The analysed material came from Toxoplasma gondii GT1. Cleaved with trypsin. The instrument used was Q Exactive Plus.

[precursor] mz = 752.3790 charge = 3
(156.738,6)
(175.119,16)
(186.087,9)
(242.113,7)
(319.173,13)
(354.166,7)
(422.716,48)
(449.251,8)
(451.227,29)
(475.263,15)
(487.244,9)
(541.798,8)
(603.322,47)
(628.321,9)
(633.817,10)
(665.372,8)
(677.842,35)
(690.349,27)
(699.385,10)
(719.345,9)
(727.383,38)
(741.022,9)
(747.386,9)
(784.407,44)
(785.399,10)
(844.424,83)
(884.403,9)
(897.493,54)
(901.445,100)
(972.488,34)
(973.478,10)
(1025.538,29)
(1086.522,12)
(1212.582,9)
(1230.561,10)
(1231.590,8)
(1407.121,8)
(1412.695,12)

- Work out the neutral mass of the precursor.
  Mass (neutral) 2254.115 Da, computed as (m/z − 1.00728) × 3.

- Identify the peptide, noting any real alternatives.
  RTQQGGVGLQGSNAGPGSGAGVGSR
Match confidence: 99%

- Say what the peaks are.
  175.119 (y1); 186.087 (int QG); 242.113 (int PGS); 319.173 (y3); 422.716 (y10²⁺); 449.251 (b9²⁺); 451.227 (y11²⁺); 475.263 (y5); 541.798 (b11²⁺); 603.322 (y7); 628.321 (b6); 633.817 (b13-NH3²⁺); 677.842 (b14²⁺); 690.349 (y8); 699.385 (a7); 727.383 (b7); 747.386 (y9); 784.407 (b8); 844.424 (y10); 897.493 (b9); 901.445 (y11); 972.488 (y12); 1025.538 (b10); 1086.522 (y13); 1212.582 (y15-H2O); 1230.561 (y15)

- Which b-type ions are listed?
  b6, b7, b8, b9, b10, b11 and b14.

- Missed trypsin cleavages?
  The chain stayed uncut after R1, which makes 1.